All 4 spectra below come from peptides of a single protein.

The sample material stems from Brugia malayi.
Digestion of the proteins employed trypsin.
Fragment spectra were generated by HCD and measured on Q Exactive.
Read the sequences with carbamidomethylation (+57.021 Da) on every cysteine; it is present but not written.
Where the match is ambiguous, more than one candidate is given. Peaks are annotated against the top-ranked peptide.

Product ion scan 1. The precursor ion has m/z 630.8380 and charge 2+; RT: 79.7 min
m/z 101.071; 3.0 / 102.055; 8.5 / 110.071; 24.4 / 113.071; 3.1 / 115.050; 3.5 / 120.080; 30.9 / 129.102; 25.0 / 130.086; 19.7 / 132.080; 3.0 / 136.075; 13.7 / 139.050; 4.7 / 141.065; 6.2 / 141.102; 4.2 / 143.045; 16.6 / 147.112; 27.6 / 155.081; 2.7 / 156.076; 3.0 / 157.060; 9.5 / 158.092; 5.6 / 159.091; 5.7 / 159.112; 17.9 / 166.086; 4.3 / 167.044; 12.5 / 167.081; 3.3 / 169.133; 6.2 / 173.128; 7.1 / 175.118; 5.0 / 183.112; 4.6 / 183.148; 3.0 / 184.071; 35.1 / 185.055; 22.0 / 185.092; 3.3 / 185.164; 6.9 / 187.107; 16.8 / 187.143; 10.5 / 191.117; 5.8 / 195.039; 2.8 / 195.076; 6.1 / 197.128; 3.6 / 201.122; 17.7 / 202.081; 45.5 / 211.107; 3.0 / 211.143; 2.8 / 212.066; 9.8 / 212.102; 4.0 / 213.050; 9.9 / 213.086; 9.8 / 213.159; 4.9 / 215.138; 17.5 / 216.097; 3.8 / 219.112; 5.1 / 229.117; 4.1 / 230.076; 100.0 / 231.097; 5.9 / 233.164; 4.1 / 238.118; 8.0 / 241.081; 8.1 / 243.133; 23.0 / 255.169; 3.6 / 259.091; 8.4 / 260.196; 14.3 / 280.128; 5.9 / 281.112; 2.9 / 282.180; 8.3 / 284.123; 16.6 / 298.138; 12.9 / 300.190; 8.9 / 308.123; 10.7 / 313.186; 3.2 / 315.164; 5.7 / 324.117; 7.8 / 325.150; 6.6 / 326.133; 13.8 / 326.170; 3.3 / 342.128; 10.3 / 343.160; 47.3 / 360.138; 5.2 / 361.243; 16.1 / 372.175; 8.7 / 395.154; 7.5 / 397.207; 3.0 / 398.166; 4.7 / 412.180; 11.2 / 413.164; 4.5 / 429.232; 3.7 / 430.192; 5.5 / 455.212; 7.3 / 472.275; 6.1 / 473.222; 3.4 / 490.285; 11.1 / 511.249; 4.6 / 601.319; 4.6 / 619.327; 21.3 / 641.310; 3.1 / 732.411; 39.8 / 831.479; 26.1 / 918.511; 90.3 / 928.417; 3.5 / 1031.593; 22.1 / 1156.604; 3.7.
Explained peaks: y1+ +K 147.112, y2+ +L 260.196, y3+ +T 361.243, y4+ +E 490.285, y5+ +E 619.327, y6+ +L 732.411, y7+ +V 831.479, y8+ +S 918.511, y9+ +I 1031.593, b2+ +ND 230.076, b3+ +I 343.160, b4+ +S 430.192, y1-H2O+ 129.102, y1-NH3+ 130.086, y4-H2O+ 472.275, y5-H2O+ 601.319, b2-H2O+ 212.066, b2-NH3+ 213.050, b3-H2O+ 325.150, b3-NH3+ 326.133, b4-H2O+ 412.180, b4-NH3+ 413.164, b5-H2O+ 511.249, a2+ 202.081, a3+ 315.164, internal SV-CO 159.112, internal IS-CO 173.128, internal IS-H2O 183.112, internal VL-CO 185.164, internal SV 187.107, internal TL-CO 187.143, internal TL-H2O 197.128, internal IS 201.122, internal ET-H2O 213.086, internal VL 213.159, internal TL 215.138, internal DI 229.117, internal ET 231.097, internal EE-H2O 241.081, internal LE 243.133, internal EE 259.091, internal ISV-H2O 282.180, internal ISV 300.190, internal EET-H2O 342.128, internal EET 360.138, internal LEE 372.175, internal SVLE 429.232, internal LEET 473.222, immonium E 102.055
Peptide call: NDISVLEETLK
Probability: 0.99
Next best: none in contention

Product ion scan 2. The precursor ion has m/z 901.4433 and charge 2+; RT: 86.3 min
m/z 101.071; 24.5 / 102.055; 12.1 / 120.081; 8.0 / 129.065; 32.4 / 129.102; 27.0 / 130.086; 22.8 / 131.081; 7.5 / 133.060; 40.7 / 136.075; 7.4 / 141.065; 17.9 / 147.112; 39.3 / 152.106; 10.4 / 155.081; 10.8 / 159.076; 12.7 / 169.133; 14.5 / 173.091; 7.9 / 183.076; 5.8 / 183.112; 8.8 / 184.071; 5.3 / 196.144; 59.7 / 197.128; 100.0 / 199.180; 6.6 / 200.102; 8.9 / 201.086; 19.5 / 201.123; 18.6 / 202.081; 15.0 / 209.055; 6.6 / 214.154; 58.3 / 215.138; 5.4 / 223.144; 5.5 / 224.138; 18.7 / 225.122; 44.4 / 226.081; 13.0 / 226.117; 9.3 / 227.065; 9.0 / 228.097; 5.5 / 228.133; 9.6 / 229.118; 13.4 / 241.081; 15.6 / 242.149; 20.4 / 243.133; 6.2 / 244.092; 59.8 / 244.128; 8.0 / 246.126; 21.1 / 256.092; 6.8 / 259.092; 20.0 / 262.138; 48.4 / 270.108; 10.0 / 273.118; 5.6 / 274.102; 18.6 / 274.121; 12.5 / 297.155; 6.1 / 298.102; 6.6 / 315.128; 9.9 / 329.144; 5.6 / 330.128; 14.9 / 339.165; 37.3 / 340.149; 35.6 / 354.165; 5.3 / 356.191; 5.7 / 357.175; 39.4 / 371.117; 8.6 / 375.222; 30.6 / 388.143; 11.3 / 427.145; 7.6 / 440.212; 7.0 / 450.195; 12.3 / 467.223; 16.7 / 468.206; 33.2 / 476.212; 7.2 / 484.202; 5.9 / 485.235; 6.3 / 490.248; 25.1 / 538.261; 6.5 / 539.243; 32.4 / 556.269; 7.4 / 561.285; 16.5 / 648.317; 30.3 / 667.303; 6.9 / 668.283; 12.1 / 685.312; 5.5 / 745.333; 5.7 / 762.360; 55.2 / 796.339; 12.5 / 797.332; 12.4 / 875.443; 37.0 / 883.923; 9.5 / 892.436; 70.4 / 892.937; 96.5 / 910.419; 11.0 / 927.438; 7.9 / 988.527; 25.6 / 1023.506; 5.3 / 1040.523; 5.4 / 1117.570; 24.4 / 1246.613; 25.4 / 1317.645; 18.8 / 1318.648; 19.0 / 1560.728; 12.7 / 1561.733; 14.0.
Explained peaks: y1+ +K 147.112, y2+ +D 262.138, y3+ +L 375.222, y4+ +D 490.248, y5+ +A 561.285, y6+ +S 648.317, y7+ +N 762.360, y8+ +L 875.443, y9+ +L 988.527, y10+ +E 1117.570, y11+ +E 1246.613, y12+ +A 1317.645, y14+ +DQ 1560.728, b2+ +QL 242.149, b3+ +D 357.175, b4+ +Q 485.235, b5+ +A 556.269, b6+ +E 685.312, b8+ +EL 927.438, b9+ +L 1040.523, y1-H2O+ 129.102, y1-NH3+ 130.086, y2-H2O+ 244.128, y7-NH3+ 745.333, b2-H2O+ 224.138, b2-NH3+ 225.122, b3-H2O+ 339.165, b3-NH3+ 340.149, b4-H2O+ 467.223, b4-NH3+ 468.206, b5-H2O+ 538.261, b5-NH3+ 539.243, b6-H2O+ 667.303, b6-NH3+ 668.283, b7-H2O+ 796.339, b7-NH3+ 797.332, b8-NH3+ 910.419, a1+ 101.071, a2+ 214.154, precursor-H2O++ 892.436, internal SA-CO 131.081, internal SA-H2O 141.065, internal SA 159.076, internal AE-CO 173.091, internal AE-H2O 183.076, internal NS-H2O 184.071, internal QA 200.102, internal AE 201.086, internal LD-CO 201.123, internal NS 202.081, internal EL-CO 215.138, internal LN 228.133, internal LD 229.118, internal EE-H2O 241.081, internal EL 243.133, internal DQ 244.092, internal SAD-H2O 256.092, internal EE 259.092, internal NSA 273.118, internal SAD 274.102, internal DQA 315.128, internal QAE 329.144, internal AEE 330.128, internal NSAD 388.143, immonium E 102.055, precursor-H2O++ M+1 892.937, y12+ M+1 1318.648, y14+ M+1 1561.733
Peptide call: QLDQAEELLNSADLDK
Probability: 0.99
Next best: none in contention

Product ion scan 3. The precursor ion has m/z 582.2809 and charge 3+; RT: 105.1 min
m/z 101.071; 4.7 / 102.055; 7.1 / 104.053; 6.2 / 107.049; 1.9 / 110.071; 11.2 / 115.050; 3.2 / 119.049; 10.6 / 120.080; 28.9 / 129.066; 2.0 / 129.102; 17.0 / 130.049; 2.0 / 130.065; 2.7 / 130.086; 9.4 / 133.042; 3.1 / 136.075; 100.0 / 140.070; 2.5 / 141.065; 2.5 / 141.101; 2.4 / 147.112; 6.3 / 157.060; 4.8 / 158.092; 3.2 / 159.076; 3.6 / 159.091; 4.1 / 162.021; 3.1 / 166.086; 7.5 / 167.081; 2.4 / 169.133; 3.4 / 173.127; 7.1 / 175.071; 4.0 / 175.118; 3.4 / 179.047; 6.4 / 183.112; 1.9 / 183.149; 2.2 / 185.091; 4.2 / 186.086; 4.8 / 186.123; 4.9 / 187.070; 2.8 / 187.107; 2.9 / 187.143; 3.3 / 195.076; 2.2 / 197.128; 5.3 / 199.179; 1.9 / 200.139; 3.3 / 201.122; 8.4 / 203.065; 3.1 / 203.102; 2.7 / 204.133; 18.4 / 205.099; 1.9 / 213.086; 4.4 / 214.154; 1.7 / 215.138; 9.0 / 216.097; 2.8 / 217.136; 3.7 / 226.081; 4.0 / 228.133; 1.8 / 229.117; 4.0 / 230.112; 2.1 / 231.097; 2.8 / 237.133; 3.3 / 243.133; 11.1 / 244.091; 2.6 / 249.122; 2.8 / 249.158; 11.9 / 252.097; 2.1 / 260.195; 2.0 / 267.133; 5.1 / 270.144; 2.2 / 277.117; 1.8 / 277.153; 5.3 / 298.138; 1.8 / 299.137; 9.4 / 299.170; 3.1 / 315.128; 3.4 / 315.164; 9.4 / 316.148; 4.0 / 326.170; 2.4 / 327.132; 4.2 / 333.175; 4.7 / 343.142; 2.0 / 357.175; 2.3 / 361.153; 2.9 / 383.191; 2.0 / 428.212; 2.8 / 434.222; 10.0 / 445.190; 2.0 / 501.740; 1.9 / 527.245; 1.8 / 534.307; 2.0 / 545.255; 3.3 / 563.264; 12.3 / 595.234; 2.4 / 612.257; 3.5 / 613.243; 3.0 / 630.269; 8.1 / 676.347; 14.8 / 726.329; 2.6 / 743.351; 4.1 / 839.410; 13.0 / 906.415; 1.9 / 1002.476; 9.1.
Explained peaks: y1+ +K 147.112, y2+ +G 204.133, y3+ +E 333.175, y4+ +T 434.222, y5+ +E 563.264, y6+ +L 676.347, y7+ +Y 839.410, y8+ +Y 1002.476, y8++ 501.740, b2+ +SD 203.065, b3+ +L 316.148, b4+ +E 445.190, b6+ +NA 630.269, b7+ +L 743.351, b8+ +Y 906.415, y1-H2O+ 129.102, y1-NH3+ 130.086, y2-H2O+ 186.123, y2-NH3+ 187.107, y3-H2O+ 315.164, y5-H2O+ 545.255, b3-H2O+ 298.138, b6-H2O+ 612.257, b6-NH3+ 613.243, b7-NH3+ 726.329, a2+ 175.071, internal NA-CO 158.092, internal EG-CO 159.076, internal NA 186.086, internal EG 187.070, internal DL-CO 201.122, internal ET-CO 203.102, internal ET-H2O 213.086, internal LE-CO 215.138, internal EN-CO 216.097, internal EN-H2O 226.081, internal DL 229.117, internal ET 231.097, internal LE 243.133, internal EN 244.091, internal LY-CO 249.158, internal LY 277.153, internal YY-CO 299.137, internal NAL 299.170, internal ENA 315.128, internal YY 327.132, internal LEN 357.175, internal LENA 428.212, immonium E 102.055, immonium Y 136.075
Peptide call: SDLENALYYLETEGK
Probability: 0.99
Next best: none in contention

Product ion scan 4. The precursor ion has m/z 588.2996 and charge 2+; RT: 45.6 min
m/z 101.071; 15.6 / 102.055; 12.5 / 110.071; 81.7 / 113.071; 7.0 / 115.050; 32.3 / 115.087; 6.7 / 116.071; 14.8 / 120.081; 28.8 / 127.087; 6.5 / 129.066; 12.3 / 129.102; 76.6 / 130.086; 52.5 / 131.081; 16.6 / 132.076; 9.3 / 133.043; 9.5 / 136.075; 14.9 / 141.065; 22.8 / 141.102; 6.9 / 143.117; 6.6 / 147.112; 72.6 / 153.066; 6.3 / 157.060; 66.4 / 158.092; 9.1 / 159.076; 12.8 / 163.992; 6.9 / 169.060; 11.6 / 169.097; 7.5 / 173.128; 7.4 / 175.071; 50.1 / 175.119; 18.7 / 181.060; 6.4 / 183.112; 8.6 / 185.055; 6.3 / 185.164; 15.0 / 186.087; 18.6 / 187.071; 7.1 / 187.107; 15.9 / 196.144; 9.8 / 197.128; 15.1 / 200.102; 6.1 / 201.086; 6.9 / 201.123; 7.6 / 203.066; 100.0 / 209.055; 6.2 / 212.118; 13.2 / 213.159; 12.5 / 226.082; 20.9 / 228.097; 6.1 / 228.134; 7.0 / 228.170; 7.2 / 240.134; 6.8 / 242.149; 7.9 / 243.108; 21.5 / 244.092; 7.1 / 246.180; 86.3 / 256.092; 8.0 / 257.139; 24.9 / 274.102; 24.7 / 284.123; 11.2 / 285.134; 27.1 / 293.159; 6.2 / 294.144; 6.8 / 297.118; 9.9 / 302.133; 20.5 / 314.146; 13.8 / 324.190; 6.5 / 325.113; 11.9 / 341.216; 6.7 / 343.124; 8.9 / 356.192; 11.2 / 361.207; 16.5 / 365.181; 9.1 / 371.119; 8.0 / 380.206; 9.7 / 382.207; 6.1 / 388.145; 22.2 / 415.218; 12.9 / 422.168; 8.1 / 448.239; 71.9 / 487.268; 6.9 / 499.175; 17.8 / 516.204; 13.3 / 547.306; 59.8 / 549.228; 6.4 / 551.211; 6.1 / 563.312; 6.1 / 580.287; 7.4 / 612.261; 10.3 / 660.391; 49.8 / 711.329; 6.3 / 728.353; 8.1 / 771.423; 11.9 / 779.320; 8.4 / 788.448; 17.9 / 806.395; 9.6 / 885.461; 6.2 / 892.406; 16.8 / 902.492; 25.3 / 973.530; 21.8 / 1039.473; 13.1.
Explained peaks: y1+ +K 147.112, y2+ +V 246.180, y3+ +D 361.207, y4+ +S 448.239, y5+ +V 547.306, y6+ +L 660.391, y7+ +Q 788.448, y8+ +N 902.492, y9+ +A 973.530, y9++ 487.268, b2+ +SD 203.066, b3+ +A 274.102, b4+ +N 388.145, b5+ +Q 516.204, b7+ +LV 728.353, y1-H2O+ 129.102, y1-NH3+ 130.086, y2-H2O+ 228.170, y7-NH3+ 771.423, y8-NH3+ 885.461, b2-H2O+ 185.055, b3-H2O+ 256.092, b4-NH3+ 371.119, b5-NH3+ 499.175, b6-NH3+ 612.261, b7-NH3+ 711.329, a2+ 175.071, internal AN-CO 158.092, internal DA-CO 159.076, internal VS-H2O 169.097, internal LV-CO 185.164, internal AN 186.087, internal DA 187.071, internal VS 187.107, internal LV 213.159, internal QL 242.149, internal NQ 243.108, internal VSD-H2O 284.123, internal VSD 302.133, internal ANQ 314.146, internal QLV 341.216, internal NQL 356.192, internal LVSD 415.218, immonium Q 101.071
Peptide call: SDANQLVSDVK
Probability: 0.99
Next best: none in contention

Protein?
BMA-LAM-2, isoform d (bma-lam-2, A0A0J9XNX7).